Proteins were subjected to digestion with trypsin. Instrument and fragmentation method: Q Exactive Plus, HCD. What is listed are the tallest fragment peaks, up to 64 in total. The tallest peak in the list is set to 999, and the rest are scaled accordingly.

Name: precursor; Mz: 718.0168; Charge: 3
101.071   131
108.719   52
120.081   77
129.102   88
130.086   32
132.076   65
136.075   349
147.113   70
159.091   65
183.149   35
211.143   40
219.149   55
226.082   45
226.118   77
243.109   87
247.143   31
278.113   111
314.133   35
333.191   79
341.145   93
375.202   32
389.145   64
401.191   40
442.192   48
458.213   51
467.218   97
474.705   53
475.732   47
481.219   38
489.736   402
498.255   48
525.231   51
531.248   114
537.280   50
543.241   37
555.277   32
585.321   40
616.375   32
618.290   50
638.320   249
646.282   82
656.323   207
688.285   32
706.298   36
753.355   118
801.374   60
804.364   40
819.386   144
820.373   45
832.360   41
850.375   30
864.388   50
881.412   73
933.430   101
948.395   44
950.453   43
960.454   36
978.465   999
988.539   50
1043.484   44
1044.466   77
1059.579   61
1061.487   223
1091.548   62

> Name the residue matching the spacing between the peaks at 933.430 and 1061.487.
Difference 128.057, in line with glutamine (Q) (residue mass 128.059).

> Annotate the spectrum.
101.071 -> immonium Q; 120.081 -> immonium F; 129.102 -> y1-H2O; 130.086 -> y1-NH3; 136.075 -> immonium Y; 147.113 -> y1; 159.091 -> immonium W; 183.149 -> a2; 211.143 -> b2; 226.118 -> PQ internal; 243.109 -> NQ internal; 278.113 -> YN internal; 314.133 -> PTD internal; 333.191 -> y2; 341.145 -> PQD internal; 442.192 -> PQDT internal; 481.219 -> y8-NH3 2+; 489.736 -> y8 2+; 498.255 -> b5; 537.280 -> y4; 543.241 -> PTDAGT internal; 555.277 -> b6; 646.282 -> PQDTGF internal; 656.323 -> b7; 753.355 -> y6; 801.374 -> b8-H2O; 819.386 -> b8; 864.388 -> y7-NH3; 881.412 -> y7; 933.430 -> b9; 960.454 -> y8-H2O; 978.465 -> y8; 1043.484 -> b10-H2O; 1044.466 -> b10-NH3; 1061.487 -> b10; 1091.548 -> y9

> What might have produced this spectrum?
IPTDAGTYNQLPQDTGFWK - almost certain

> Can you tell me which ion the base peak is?
Peak at m/z 978.465, assigned y8: the last 8 residues (PQDTGFWK), charge 1+.

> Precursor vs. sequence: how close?
Referenced to the computed m/z of 718.0164, the error is +0.6 ppm.

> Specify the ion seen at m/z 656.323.
m/z 656.323 is assigned as b7, that is, the first 7 residues (IPTDAGT), charge 1+.

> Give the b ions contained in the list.
b2, b5, b6, b7, b8, b9 and b10.